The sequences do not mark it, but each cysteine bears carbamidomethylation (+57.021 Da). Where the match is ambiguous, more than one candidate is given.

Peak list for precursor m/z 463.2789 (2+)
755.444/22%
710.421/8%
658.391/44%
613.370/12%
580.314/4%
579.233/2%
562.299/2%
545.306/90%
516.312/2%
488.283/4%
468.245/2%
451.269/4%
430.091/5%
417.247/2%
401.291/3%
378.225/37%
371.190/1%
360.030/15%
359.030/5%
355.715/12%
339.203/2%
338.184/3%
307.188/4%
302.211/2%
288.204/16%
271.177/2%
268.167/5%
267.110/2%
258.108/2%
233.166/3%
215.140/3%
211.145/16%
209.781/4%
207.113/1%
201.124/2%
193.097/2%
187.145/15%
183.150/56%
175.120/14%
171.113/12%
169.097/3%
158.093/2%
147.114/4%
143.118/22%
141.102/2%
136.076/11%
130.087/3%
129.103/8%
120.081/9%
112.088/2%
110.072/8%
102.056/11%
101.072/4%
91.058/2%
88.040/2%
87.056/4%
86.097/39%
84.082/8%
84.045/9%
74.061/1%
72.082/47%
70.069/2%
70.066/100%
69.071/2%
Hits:
1. VAPLGAELR: secure
PTMs: none
Elemental formula: C41H72N12O12
Calculated mass: 924.5393 Da
Error: +4.3 ppm
Backbone bonds with an ion: 7 of 8
Order not shown by the fragments: V1-A2
Peak labels: 70.066 -> imm(P), 545.306 -> y5, 183.150 -> int(PL-CO), 72.082 -> imm(V), 658.391 -> y6, 86.097 -> imm(L/I), 378.225 -> y7++, 755.444 -> y7, 143.118 -> a2, 211.145 -> int(PL), 288.204 -> y2, 175.120 -> y1, 171.113 -> b2, 102.056 -> imm(E), 84.045 -> imm(E-H2O), 268.167 -> b3, 488.283 -> y4, 169.097 -> int(AP), 417.247 -> y3, 158.093 -> y1-NH3, 141.102 -> int(AP-CO), 468.245 -> int(PLGAE), 271.177 -> y2-NH3, 258.108 -> int(GAE), 339.203 -> int(APLG), 112.088 -> imm(R-NH3)

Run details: Species of origin: Ursus arctos arctos. Sample details: material: blood plasma (EDTA); extract: 50K MWCO filter permeate. Protein cleavage by trypsin. For these measurements the instrument was Q Exactive HF and fragmentation was done by HCD.